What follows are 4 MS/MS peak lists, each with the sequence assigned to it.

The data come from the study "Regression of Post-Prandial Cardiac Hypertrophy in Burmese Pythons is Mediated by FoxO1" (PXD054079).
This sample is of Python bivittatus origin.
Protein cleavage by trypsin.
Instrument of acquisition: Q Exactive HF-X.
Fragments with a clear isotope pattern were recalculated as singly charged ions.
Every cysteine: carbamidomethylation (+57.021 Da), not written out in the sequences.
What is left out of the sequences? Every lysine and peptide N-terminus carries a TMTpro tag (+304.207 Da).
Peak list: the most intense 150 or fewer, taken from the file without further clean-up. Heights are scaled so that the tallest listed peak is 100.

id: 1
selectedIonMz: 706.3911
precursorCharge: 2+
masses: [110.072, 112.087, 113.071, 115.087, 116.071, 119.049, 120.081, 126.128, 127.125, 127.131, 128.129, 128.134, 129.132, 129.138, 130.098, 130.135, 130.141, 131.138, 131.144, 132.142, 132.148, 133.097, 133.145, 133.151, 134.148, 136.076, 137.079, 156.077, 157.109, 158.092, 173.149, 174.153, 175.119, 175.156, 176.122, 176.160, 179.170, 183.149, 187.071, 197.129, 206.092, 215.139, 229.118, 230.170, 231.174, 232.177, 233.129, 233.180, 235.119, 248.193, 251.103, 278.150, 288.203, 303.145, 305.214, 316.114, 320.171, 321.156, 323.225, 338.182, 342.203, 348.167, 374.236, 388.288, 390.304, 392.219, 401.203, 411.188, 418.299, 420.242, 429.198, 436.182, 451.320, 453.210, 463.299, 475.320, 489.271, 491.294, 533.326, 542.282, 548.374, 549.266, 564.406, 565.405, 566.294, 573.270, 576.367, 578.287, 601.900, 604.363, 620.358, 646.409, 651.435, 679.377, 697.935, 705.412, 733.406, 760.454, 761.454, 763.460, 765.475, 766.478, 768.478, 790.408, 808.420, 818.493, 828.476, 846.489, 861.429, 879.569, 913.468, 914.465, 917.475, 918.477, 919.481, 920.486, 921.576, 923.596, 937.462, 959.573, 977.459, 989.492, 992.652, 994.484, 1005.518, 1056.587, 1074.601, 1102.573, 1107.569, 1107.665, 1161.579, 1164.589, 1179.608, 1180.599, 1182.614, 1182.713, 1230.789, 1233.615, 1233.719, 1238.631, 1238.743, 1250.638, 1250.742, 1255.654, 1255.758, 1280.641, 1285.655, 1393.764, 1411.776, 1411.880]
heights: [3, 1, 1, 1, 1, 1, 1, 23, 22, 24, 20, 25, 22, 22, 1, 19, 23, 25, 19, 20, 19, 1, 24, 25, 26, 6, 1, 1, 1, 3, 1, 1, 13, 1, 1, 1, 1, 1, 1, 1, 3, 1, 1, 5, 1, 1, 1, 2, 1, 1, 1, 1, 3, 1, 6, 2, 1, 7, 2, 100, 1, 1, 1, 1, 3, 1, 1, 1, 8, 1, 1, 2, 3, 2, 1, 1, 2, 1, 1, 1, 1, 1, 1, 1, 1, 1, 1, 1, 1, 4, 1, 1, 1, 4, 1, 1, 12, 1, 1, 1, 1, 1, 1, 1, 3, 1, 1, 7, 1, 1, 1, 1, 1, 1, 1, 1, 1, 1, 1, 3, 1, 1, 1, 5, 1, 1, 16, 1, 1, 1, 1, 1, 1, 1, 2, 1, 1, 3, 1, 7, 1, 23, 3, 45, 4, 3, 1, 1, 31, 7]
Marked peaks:
y1 +R	175.119
y2 +Y	338.182
y3 +D	453.210
y4 +L	566.294
y5 +I	679.377
y6 +E	808.420
y7 +E	937.462
y8 +G	994.484
b1 +L	418.299
b2 +G	475.320
b3 +E	604.363
b4 +E	733.406
b5 +I	846.489
b6 +L	959.573
b7 +D	1074.601
y1-18	157.109
y1-17	158.092
y2-18	320.171
y2-17	321.156
y3-17	436.182
y4-17	549.266
y6-18	790.408
y8-17	977.459
b5-18	828.476
b7-18	1056.587
a1	390.304
a3	576.367
a4	705.412
a5	818.493
precursor	1411.776
internal-GE	187.071
internal-LD	229.118
internal-GEE	316.114
internal-ILD	342.203
internal-GEEI	429.198
imm. R-17	112.087
imm. Y	136.076
whole tag	305.214
reporter	126.128
reporter	127.125
reporter	127.131
reporter	128.129
reporter	128.134
reporter	129.132
reporter	129.138
reporter	130.135
reporter	130.141
reporter	131.138
reporter	131.144
reporter	132.142
reporter	132.148
reporter	133.145
reporter	133.151
reporter	134.148
imm. Y iso1	137.079
y1 iso1	176.122
Best candidate: LGEEILDYR
Certainty: secure
Formula: C57[13C]7H103N13[15N]2O20 | Cleavages seen: 8 of 8 | Protein's organism: Python bivittatus | Measured neutral mass: 1410.768 Da | Order not fixed by the main ion series: none

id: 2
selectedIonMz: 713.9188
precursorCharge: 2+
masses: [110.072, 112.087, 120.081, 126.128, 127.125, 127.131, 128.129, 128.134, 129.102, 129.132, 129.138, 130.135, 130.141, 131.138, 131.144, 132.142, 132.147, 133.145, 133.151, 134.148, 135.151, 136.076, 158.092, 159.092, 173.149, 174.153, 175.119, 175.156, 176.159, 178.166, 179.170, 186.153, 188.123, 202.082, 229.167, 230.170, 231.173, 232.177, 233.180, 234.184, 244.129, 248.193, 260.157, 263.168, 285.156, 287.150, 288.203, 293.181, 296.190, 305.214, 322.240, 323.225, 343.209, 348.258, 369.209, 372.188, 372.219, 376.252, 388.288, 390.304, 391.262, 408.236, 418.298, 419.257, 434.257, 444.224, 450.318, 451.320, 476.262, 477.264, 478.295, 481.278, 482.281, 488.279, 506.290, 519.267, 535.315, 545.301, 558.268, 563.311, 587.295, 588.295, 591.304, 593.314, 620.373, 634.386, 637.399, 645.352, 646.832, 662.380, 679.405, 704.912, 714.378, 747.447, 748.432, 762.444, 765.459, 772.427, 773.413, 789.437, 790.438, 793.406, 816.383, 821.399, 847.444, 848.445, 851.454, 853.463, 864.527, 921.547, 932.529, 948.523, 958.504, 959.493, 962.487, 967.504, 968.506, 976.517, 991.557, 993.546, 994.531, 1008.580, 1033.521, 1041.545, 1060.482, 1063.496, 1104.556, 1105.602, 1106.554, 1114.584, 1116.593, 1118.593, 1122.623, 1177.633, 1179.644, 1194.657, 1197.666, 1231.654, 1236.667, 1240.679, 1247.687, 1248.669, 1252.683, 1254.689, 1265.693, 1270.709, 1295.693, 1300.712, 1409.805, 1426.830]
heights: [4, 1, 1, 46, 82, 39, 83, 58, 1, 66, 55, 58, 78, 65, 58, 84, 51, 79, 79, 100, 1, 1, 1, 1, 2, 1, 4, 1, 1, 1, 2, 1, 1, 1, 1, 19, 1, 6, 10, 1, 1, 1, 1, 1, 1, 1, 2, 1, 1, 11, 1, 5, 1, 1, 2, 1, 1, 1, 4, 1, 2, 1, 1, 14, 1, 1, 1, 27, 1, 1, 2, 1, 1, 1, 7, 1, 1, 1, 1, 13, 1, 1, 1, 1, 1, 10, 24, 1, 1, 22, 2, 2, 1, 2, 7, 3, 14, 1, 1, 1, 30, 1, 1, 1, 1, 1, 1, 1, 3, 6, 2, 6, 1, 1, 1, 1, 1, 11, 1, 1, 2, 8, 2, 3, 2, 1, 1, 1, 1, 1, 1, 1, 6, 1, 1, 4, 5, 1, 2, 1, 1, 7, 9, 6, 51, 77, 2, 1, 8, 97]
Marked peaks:
y1 +K	451.320
y2 +W	637.399
y3 +Q	765.459
y4 +V	864.527
y5 +G	921.547
y6 +S	1008.580
b1 +N	419.257
b2 +S	506.290
b3 +G	563.311
b4 +V	662.380
b5 +Q	790.438
b6 +W	976.517
y2-17	620.373
y3-18	747.447
y3-17	748.432
y6-17	991.557
b2-18	488.279
b3-18	545.301
b4-17	645.352
b5-18	772.427
b5-17	773.413
b6-18	958.504
b6-17	959.493
a1	391.262
a2	478.295
a3	535.315
a4	634.386
a5	762.444
a6	948.523
precursor-18(2+)	704.912
precursor	1426.830
internal-SGV	244.129
internal-GVQ	285.156
internal-SGVQ	372.188
imm. W	159.092
whole tag	305.214
reporter	126.128
reporter	127.125
reporter	127.131
reporter	128.129
reporter	128.134
reporter	129.132
reporter	129.138
reporter	130.135
reporter	130.141
reporter	131.138
reporter	131.144
reporter	132.142
reporter	132.147
reporter	133.145
reporter	133.151
reporter	134.148
reporter	135.151
Best candidate: NSGVQWK
Certainty: secure
Formula: C52[13C]14H105N13[15N]4O17 | Cleavages seen: 6 of 6 | Protein's organism: Python bivittatus | Measured neutral mass: 1425.823 Da | Order not fixed by the main ion series: none

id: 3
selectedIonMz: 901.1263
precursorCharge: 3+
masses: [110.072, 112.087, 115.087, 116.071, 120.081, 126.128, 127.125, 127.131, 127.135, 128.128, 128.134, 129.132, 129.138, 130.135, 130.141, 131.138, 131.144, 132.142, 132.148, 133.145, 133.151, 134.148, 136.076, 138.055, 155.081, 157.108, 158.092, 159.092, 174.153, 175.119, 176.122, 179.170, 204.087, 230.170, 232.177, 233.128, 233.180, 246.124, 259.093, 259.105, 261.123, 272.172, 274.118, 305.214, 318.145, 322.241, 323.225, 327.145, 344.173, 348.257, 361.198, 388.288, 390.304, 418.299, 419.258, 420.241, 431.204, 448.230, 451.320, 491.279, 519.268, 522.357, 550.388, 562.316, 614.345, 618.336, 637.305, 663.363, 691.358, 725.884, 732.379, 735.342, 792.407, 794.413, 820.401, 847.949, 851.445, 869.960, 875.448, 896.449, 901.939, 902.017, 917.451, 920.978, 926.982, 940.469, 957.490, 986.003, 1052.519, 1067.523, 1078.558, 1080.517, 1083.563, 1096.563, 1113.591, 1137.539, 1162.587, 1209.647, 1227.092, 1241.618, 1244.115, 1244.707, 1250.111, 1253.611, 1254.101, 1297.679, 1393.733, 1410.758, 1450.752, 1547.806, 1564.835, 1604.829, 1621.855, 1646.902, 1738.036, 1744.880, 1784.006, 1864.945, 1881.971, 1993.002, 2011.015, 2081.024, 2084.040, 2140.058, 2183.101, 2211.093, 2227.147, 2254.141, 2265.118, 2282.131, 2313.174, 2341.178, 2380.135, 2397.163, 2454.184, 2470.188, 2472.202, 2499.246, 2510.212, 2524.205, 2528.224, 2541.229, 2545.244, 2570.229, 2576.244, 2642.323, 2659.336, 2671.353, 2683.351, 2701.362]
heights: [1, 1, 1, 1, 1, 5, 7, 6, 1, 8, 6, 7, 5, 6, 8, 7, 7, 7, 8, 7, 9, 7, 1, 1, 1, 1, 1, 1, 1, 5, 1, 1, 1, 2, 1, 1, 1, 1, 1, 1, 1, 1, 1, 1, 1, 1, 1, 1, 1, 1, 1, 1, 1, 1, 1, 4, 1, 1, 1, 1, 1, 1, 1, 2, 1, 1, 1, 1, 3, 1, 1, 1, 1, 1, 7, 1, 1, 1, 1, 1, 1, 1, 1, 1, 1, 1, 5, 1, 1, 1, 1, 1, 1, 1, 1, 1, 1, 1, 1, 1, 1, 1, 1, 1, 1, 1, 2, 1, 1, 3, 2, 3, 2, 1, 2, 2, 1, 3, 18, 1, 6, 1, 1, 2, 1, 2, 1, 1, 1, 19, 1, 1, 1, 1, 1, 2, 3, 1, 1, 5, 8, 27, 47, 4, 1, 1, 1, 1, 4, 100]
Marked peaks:
y1 +R	175.119
y2 +W	361.198
y3 +S	448.230
y4 +A	519.268
y5 +V	618.336
y6 +N	732.379
y8 +PQ	957.490
y9 +R	1113.591
y12 +PSL	1410.758
y14 +PG	1564.835
y15 +G	1621.855
y17 +PY	1881.971
y18 +E	2011.015
y19 +E	2140.058
y20 +A	2211.093
y21 +A	2282.131
b1 +D	420.241
b2 +A	491.279
b3 +A	562.316
b4 +E	691.358
b5 +E	820.401
b6 +P	917.451
b7 +Y	1080.517
b8 +G	1137.539
b14	1744.880
b17 +PQN	2084.040
b18 +V	2183.101
b19 +A	2254.141
b20 +S	2341.178
y1-18	157.108
y1-17	158.092
y2-17	344.173
y3-17	431.204
y8-17	940.469
y9-17	1096.563
y10-17	1209.647
y12-17	1393.733
y13-17	1450.752
y13-17(2+)	725.884
y14-17	1547.806
y15-17	1604.829
y17-17	1864.945
y18-18	1993.002
y21-17	2265.118
b20-17(2+)	1162.587
b21-17	2510.212
a4	663.363
a5	792.407
a7	1052.519
a20	2313.174
precursor	2701.362
internal-PYG	318.145
imm. R-17	112.087
imm. Y	136.076
imm. W	159.092
whole tag	305.214
reporter	126.128
reporter	127.125
reporter	127.131
reporter	127.135
reporter	128.128
reporter	128.134
reporter	129.132
reporter	129.138
reporter	130.135
reporter	130.141
reporter	131.138
reporter	131.144
reporter	132.142
reporter	132.148
reporter	133.145
reporter	133.151
reporter	134.148
y1 iso1	176.122
Best candidate: DAAEEPYGPGPSLRPQNVASWR
Certainty: secure
Formula: C113[13C]7H182N32[15N]2O37 | Cleavages seen: 17 of 21 | Protein's organism: Python bivittatus | Measured neutral mass: 2700.357 Da | Order not fixed by the main ion series: P9-G10, P11-L13, P15-Q16

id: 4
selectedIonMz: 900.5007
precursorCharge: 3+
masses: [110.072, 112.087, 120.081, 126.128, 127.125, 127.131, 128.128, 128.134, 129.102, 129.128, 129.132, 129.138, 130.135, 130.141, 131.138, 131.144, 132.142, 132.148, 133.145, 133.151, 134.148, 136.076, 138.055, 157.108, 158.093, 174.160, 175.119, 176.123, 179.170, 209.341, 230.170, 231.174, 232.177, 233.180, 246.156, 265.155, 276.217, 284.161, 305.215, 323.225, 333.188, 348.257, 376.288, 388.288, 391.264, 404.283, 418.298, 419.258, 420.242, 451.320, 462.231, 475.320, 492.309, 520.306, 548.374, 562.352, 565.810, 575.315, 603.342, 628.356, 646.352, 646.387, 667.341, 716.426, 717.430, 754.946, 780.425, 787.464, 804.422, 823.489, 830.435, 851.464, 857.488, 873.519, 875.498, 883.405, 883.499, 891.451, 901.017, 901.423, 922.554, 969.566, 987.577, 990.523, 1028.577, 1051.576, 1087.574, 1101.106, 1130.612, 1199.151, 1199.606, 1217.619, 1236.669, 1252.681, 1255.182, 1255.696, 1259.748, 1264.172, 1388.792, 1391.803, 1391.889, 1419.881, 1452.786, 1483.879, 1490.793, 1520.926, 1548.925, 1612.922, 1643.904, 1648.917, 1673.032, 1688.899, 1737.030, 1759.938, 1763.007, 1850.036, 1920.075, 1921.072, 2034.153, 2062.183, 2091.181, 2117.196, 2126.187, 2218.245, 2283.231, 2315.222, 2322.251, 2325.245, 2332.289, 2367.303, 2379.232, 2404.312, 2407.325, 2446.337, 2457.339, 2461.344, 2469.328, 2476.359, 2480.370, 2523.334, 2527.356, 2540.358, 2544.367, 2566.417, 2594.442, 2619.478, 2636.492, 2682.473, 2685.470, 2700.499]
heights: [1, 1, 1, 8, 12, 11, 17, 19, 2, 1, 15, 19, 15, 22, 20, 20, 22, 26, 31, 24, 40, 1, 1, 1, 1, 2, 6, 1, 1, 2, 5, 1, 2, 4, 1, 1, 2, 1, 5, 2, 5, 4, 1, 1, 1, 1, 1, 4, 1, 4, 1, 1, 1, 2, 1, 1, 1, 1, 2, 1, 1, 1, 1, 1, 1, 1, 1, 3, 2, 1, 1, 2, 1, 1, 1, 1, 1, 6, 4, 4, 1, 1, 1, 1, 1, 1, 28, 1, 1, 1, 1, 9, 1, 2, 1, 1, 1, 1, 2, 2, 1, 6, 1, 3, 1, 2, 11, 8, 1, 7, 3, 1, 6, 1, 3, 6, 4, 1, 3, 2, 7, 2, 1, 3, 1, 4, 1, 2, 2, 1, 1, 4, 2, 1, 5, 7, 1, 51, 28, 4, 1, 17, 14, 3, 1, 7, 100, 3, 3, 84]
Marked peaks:
y1 +R	175.119
y2 +A	246.156
y3 +S	333.188
y4 +E	462.231
y5 +L	575.315
y6 +A	646.352
y8 +SA	804.422
y9 +S	891.451
y10 +V	990.523
y11 +P	1087.574
y13 +KE	1648.917
y16 +ASL	1920.075
b1 +N	419.258
b2 +T	520.306
b3 +M[Oxidation]	667.341
b4 +L	780.425
b5 +A	851.464
b7 +SL	1051.576
b8 +K	1483.879
b9 +E	1612.922
b17	2367.303
y1-18	157.108
y1-17	158.093
b3-64	603.342
b4-64	716.426
b5-64	787.464
b7-64	987.577
b8-64	1419.881
b9-64	1548.925
a1	391.264
a2	492.309
imm. R-17	112.087
whole tag	305.215
reporter	126.128
reporter	127.125
reporter	127.131
reporter	128.128
reporter	128.134
reporter	129.128
reporter	129.132
reporter	129.138
reporter	130.135
reporter	130.141
reporter	131.138
reporter	131.144
reporter	132.142
reporter	132.148
reporter	133.145
reporter	133.151
reporter	134.148
y1 iso1	176.123
y16 iso1	1921.072
Best candidate: NTM[Oxidation]LASLKEPVSSAALESAR
Certainty: secure
Formula: C103[13C]14H201N27[15N]4O38S | Cleavages seen: 17 of 19 | Protein's organism: Python bivittatus | Measured neutral mass: 2698.480 Da | Order not fixed by the main ion series: S6-L7, S13-A14